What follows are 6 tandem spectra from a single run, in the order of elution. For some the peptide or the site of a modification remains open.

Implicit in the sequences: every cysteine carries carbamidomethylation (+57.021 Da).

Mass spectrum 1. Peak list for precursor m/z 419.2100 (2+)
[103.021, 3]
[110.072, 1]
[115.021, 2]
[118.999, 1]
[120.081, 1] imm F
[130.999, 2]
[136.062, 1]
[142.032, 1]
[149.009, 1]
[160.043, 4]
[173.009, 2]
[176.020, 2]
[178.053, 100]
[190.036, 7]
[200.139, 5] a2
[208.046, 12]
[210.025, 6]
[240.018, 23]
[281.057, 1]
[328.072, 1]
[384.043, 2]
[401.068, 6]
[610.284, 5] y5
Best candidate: NISFNDK
Assignment confidence: toss-up
Also possible: none close
Precursor neutral mass: 836.405 Da

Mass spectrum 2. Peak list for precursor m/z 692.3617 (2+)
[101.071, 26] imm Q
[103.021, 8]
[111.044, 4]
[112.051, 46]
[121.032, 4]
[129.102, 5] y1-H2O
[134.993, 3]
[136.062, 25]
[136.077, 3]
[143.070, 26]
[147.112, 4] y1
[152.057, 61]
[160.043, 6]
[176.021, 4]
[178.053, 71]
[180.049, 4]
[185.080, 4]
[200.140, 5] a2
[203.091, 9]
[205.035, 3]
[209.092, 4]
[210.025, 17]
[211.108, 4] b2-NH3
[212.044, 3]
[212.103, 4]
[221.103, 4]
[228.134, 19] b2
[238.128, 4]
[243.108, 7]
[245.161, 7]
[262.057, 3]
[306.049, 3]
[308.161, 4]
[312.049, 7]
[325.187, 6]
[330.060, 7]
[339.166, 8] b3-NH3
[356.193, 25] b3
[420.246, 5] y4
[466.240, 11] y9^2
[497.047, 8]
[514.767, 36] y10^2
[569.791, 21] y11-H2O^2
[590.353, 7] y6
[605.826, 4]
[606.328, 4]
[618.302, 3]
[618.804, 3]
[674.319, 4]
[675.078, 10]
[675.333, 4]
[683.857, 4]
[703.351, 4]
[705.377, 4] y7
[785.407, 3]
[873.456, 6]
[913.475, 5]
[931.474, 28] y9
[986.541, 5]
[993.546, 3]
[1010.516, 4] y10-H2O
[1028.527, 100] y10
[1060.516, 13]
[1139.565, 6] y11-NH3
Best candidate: LNQPPEDGISSVK
Assignment confidence: near certain
Also possible: none close
Calculated monoisotopic mass: 1382.7042 Da
Precursor neutral mass: 1382.709 Da

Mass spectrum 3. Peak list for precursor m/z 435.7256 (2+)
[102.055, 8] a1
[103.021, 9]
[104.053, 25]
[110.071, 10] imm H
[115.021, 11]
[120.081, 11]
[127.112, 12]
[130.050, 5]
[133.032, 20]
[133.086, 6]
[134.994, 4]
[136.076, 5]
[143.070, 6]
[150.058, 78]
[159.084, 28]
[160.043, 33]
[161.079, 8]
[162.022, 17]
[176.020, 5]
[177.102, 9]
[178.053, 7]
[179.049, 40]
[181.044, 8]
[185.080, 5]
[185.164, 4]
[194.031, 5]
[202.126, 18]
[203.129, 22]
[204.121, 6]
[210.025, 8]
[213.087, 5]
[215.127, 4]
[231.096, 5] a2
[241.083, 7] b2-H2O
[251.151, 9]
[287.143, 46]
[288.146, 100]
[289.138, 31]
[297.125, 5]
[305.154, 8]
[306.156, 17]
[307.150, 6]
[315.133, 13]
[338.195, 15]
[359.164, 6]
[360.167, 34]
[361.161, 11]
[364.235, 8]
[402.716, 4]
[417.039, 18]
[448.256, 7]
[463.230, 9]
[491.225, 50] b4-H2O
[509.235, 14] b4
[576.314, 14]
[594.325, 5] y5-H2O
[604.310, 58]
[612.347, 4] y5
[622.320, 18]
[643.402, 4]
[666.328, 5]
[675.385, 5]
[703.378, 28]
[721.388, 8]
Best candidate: EELHSQK
Assignment confidence: very likely
Also possible: none close
Calculated monoisotopic mass: 869.4243 Da
Precursor neutral mass: 869.437 Da

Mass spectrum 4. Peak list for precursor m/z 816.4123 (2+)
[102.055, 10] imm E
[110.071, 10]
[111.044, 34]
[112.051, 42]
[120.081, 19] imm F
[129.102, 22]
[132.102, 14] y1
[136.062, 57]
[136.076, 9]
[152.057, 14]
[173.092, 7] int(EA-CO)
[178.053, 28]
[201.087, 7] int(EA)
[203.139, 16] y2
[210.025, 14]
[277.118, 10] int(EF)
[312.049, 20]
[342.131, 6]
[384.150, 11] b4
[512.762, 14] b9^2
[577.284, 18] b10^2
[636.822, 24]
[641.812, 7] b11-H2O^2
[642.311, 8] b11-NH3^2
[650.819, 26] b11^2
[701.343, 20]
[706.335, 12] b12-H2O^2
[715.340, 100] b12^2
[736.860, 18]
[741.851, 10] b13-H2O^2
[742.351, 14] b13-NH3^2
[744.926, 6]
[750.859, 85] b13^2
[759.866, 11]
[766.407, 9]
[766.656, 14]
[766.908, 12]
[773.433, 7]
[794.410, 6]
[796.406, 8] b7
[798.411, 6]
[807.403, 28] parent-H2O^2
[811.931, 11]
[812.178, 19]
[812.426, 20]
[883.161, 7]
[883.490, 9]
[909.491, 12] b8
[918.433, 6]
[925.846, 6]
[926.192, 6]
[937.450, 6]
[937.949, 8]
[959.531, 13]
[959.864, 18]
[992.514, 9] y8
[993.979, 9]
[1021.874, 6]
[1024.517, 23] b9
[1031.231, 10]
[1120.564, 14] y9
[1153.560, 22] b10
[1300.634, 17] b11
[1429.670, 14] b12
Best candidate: [Gln->pyro-Glu]-QGNTKQRIDEFEAL
Assignment confidence: near certain
Also possible: none close
Calculated monoisotopic mass: 1630.7951 Da
Precursor neutral mass: 1630.810 Da

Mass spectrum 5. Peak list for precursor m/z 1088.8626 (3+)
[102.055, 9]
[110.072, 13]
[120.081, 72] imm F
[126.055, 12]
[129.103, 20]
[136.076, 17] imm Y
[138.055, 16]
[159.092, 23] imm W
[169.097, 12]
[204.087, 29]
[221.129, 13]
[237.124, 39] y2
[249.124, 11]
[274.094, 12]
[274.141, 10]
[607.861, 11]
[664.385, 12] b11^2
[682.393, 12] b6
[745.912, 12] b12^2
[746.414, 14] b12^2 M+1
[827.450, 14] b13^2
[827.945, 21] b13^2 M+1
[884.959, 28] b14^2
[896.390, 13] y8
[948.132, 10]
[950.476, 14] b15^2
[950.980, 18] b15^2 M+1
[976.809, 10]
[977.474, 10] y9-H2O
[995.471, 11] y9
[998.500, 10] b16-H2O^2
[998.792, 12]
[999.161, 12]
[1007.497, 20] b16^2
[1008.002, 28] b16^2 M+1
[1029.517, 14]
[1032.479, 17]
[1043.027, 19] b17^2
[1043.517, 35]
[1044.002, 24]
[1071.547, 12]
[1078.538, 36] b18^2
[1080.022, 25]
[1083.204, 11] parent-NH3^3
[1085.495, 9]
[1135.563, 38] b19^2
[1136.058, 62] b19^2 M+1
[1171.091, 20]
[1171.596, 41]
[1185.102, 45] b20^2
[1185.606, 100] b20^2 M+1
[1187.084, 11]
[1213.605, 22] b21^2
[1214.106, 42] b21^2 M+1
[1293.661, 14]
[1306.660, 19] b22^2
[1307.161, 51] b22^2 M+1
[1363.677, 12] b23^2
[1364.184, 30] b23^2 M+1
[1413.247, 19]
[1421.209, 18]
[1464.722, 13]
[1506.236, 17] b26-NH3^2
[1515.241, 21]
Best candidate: LRISPDRVYINYYDMNAANVGWNNSTFA
Assignment confidence: near certain
Also possible: none close
Calculated monoisotopic mass: 3263.5458 Da
Precursor neutral mass: 3263.566 Da

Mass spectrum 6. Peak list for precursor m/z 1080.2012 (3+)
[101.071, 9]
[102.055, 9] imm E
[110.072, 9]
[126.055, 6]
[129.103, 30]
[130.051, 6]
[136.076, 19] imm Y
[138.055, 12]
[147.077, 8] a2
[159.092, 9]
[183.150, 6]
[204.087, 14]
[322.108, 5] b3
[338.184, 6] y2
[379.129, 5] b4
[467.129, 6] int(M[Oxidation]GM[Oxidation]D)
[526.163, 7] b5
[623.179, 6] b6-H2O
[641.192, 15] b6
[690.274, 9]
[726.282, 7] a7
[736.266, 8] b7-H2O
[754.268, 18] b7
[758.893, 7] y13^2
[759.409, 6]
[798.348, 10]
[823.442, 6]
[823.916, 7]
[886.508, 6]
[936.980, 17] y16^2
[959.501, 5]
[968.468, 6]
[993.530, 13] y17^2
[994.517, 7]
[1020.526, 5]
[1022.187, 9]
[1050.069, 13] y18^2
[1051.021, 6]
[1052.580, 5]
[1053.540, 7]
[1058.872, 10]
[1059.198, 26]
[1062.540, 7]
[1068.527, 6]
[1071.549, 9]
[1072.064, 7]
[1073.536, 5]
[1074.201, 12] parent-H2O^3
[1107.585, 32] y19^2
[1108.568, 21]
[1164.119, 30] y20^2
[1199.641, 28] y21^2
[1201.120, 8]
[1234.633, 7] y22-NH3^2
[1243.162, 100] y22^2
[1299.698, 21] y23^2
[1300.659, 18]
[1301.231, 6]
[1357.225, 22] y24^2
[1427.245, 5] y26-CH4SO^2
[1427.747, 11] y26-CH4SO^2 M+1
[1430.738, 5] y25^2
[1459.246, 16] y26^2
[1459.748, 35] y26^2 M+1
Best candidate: SSM[Oxidation]GM[Oxidation]DISAIDLINIESFSSRVVSLSEYR
Assignment confidence: very likely
Also possible: none close
Calculated monoisotopic mass: 3237.5533 Da
Precursor neutral mass: 3237.582 Da

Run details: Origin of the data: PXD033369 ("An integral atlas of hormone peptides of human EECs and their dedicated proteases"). This sample is of Homo sapiens origin. Recorded for this sample: genotype: PCSK1 and PCSK2 double knockout. The proteins were cleaved with trypsin. Instrument | Orbitrap Exploris 480.